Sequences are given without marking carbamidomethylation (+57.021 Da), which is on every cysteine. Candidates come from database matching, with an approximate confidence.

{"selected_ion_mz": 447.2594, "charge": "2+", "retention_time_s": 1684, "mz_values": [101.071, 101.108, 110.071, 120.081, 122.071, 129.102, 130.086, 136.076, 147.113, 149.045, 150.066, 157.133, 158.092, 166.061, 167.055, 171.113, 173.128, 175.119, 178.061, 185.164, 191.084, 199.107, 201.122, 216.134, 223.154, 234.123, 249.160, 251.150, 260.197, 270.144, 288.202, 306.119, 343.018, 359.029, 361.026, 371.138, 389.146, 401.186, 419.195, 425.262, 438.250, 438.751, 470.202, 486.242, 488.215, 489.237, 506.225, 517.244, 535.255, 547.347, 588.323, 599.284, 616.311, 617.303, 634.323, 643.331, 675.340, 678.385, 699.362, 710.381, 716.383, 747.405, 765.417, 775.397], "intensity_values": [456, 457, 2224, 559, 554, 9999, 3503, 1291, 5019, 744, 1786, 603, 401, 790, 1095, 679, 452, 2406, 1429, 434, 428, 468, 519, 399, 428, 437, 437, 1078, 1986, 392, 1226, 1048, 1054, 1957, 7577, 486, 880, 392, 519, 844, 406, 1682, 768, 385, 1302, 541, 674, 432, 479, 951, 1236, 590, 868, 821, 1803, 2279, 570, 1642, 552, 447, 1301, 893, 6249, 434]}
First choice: KSMSTVIK (50%) or KSMSTVLK (50%)
The I/L forms fit the peaks equally well.
Observed mass: 892.504 Da
Peak identities (best match):
101.108  a1+
129.102  y1-H2O+
130.086  y1-NH3+
147.113  y1+
199.107  b2-NH3+
216.134  b2+
260.197  y2+
419.195  internal MSTV
438.250  p-H2O++
438.751  p-NH3++
517.244  b5-H2O+
535.255  b5+
547.347  y5+
616.311  b6-H2O+
634.323  b6+
678.385  y6+
747.405  b7+
765.417  y7+

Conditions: Sample species: Mus musculus. Sample conditions: genotype: wild type; material: forebrain; extract: integral membrane fraction (carbonate-extracted); time: adult. For digestion, trypsin was used.